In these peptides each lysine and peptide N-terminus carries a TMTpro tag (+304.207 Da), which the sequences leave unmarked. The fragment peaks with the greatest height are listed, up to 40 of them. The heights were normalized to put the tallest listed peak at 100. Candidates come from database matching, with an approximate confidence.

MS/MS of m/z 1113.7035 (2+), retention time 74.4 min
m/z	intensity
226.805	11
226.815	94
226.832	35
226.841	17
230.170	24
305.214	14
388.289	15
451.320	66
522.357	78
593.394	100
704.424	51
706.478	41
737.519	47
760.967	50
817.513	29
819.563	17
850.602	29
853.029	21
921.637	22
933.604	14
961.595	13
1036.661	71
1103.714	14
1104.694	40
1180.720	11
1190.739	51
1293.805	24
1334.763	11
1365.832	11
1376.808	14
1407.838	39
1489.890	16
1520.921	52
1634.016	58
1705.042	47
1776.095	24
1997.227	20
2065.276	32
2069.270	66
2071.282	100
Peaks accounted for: y1+ = 451.32; y2+ = 522.36; y3+ = 593.39; y4+ = 706.48; y5+ = 819.56; y6+ = 933.60; y8+ = 1103.71; y9+ = 1190.74; y11+ = 1376.81; y12+ = 1489.89; b1+ = 737.52; b2+ = 850.60; b3+ = 921.64; b4+ = 1036.66; b6+ = 1180.72; b7+ = 1293.81; b8+ = 1407.84; b8++ = 704.42; b9+ = 1520.92; b9++ = 760.97; b10+ = 1634.02; b10++ = 817.51; b11+ = 1705.04; b11++ = 853.03; b12+ = 1776.10; parent-H2O++ = 1104.69; intact tag = 305.21
Suggested sequence: KLADSGLNIIAAK
Reliability: 99%
Modified residues: only the fixed ones | Molecular formula: C82[13C]21H179N19[15N]6O27 | Calculated mass: 2225.3929 Da | Error: -0.2 ppm | Cleavages seen: 12 of 12 | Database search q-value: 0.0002 | Measured neutral mass: 2225.392 Da | Order not fixed by the main ion series: none

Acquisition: The proteins had been digested by trypsin. Tandem mass spectra were obtained on Orbitrap Fusion Lumos.